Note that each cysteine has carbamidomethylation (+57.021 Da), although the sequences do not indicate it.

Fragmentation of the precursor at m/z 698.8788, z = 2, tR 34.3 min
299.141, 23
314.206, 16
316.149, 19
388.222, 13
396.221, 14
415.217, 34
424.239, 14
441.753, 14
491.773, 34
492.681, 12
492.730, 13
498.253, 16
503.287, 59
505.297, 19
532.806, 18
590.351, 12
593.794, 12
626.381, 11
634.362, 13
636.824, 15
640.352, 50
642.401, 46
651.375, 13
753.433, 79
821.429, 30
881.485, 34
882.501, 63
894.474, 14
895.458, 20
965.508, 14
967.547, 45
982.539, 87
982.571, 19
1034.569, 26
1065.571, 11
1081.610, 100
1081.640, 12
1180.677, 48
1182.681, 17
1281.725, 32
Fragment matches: 503.287 (y4) | 640.352 (y5) | 753.433 (y6) | 881.485 (y7) | 982.539 (y8) | 491.773 (y8 2+) | 1081.610 (y9) | 1180.677 (y10) | 1281.725 (y11) | 316.149 (b3) | 415.217 (b4) | 894.474 (b8) | 965.508 (y8-NH3) | 498.253 (b5-H2O)
Call: DTVVTQLHSQIR
Confidence: secure
Could also be: -
Calculated mass: 1395.7470 Da; Intensity explained: 54%; Source protein: TSC complex subunit 1 (TSC1, A0AAA9SWW0); Position in protein: 766-777; Observed mass: 1395.743 Da; Residues the ladder does not order: S9-R12

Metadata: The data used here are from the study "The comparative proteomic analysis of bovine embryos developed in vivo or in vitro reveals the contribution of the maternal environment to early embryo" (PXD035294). The sample under study is from Bos taurus. Recorded for this sample: material: pool of 4 embryos; time: 4-6 cell stage. Enzymatic digestion was performed using trypsin. The experiment used timsTOF as its mass spectrometer.